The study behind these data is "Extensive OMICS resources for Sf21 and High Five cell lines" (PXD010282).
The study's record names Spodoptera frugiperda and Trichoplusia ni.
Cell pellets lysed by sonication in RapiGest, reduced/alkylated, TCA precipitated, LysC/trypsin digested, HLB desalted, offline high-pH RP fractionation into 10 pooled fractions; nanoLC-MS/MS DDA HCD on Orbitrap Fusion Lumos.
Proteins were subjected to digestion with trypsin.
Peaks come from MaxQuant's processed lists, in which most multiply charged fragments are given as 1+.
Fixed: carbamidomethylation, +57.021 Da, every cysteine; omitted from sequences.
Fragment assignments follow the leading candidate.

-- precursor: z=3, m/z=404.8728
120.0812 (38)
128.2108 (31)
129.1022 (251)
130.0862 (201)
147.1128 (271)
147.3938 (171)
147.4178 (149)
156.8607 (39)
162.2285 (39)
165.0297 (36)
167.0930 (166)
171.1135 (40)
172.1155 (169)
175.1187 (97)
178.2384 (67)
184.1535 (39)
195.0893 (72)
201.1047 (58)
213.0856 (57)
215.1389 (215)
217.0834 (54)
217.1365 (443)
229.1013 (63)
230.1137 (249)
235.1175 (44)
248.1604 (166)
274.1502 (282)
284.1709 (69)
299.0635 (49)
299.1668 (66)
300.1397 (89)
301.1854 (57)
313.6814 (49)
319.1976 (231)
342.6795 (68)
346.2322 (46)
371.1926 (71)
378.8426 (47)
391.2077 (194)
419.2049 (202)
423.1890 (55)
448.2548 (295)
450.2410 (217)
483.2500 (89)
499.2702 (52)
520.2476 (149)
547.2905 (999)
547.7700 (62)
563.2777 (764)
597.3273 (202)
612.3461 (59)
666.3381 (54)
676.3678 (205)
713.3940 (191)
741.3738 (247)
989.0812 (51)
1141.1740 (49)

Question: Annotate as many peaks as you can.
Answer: 129.10 -> y1-H2O+ | 130.09 -> y1-NH3+ | 147.11 -> y1+ | 213.09 -> b2-NH3+ | 230.11 -> b2+ | 248.16 -> y2+ | 274.15 -> y5++ | 300.14 -> internal-PMA | 301.19 -> y3-H2O+ | 319.20 -> y3+ | 342.68 -> y6++ | 371.19 -> y7++ | 450.24 -> y4+ | 483.25 -> y9-H2O++ | 547.29 -> y5+ | 547.77 -> y10-NH3++ | 666.34 -> y6-H2O+ | 741.37 -> y7+

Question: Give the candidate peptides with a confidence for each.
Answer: TQELGHPMATK
Chance of being right: 0.99
Alternatives: nothing close

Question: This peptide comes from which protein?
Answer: Geranylgeranyl pyrophosphate synthase (LOC113500426, A0A7E5W8L1, Trichoplusia ni), residues 108 to 118.

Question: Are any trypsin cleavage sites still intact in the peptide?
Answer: No missed sites.

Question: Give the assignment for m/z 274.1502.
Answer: The ion at m/z 274.1502 is y5++, corresponding to the last 5 residues (PMATK), charge 2+.

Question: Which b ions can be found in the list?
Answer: b2.